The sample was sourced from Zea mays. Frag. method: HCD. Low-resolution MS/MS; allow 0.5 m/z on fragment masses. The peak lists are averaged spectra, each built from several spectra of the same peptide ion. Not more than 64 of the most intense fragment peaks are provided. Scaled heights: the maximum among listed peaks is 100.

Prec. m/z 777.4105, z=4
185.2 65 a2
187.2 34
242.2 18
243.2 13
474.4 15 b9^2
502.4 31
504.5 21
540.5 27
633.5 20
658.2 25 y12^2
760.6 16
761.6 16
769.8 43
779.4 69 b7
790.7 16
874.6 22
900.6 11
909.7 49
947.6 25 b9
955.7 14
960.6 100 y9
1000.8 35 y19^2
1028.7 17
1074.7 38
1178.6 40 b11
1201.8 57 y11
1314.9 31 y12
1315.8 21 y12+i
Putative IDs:
1. VLSNDHIPAC[Carbamidomethyl]AISGDELLQISGDTVVVRK [probable, 90%]
PTMs: carbamidomethylation on C10
Cleavages seen: 7 of 28